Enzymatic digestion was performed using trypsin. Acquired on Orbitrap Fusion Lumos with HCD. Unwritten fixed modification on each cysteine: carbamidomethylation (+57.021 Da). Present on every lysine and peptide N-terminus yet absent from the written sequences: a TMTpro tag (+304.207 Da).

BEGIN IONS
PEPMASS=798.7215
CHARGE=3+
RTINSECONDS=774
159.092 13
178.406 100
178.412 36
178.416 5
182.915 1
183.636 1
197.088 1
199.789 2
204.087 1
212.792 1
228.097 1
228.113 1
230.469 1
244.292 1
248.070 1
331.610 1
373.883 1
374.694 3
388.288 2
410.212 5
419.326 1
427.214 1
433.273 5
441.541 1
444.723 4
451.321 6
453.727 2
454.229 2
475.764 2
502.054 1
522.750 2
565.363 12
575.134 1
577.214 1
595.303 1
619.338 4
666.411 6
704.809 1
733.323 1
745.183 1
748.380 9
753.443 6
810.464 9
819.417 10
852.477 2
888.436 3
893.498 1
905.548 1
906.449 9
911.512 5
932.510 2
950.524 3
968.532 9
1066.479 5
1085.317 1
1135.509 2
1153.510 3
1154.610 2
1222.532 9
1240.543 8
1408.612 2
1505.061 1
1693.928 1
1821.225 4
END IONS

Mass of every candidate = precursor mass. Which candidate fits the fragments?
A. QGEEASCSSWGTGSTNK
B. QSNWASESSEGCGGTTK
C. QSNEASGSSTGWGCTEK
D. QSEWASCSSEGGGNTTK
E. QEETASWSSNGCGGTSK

Option: A; peptide: QGEEASCSSWGTGSTNK.

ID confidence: confident
Fragment annotation: 159.092 is imm(W), 248.070 is SC internal, 433.273 is b1, 451.321 is y1, 475.764 is y7-H2O++, 565.363 is y2, 619.338 is b3, 666.411 is y3, 748.380 is b4, 753.443 is y4, 810.464 is y5, 819.417 is b5, 888.436 is b6-H2O, 893.498 is y6-H2O, 906.449 is b6, 911.512 is y6, 950.524 is y7-H2O, 968.532 is y7, 1066.479 is b7, 1135.509 is b8-H2O, 1153.510 is b8, 1154.610 is y8, 1222.532 is b9-H2O, 1240.543 is b9, 1408.612 is b10-H2O